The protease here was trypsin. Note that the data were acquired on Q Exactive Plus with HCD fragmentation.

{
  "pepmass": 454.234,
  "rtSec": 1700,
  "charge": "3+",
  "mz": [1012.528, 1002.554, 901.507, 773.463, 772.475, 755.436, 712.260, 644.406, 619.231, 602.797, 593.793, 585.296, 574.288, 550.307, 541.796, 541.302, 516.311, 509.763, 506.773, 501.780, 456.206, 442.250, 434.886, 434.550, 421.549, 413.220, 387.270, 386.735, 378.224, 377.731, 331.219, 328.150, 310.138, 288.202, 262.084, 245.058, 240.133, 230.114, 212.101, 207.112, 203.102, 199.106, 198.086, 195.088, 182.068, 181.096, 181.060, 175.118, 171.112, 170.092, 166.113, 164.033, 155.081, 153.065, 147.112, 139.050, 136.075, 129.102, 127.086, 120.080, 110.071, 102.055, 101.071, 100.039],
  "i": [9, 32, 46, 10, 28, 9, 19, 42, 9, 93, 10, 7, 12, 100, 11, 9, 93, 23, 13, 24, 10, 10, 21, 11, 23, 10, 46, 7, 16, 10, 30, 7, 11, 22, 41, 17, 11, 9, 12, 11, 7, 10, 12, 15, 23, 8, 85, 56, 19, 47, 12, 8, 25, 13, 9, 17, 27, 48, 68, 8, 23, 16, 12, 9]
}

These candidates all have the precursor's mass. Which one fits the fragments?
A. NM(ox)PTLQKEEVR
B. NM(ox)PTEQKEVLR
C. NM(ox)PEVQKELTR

Pick B, NM(ox)PTEQKEVLR. Ion types: b and y; matched: 7 for A, 12 for B and 6 for C.

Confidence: almost certain, 99%
Fragment matches: 101.071 Q immonium | 102.055 E immonium | 171.112 int. PT-CO | 175.118 y1 | 181.096 int. PT-H2O | 198.086 b2-CH4SO | 199.106 int. PT | 245.058 b2-NH3 | 262.084 b2 | 288.202 y2 | 310.138 int. PTE-H2O | 328.150 int. PTE | 377.731 y6-H2O 2+ | 378.224 y6-NH3 2+ | 386.735 y6 2+ | 387.270 y3 | 442.250 y7-H2O 2+ | 456.206 int. PTEQ | 501.780 y8 2+ | 516.311 y4 | 541.302 y9-H2O 2+ | 541.796 y9-NH3 2+ | 550.307 y9 2+ | 593.793 b10 2+ | 644.406 y5 | 755.436 y6-NH3 | 901.507 y7 | 1002.554 y8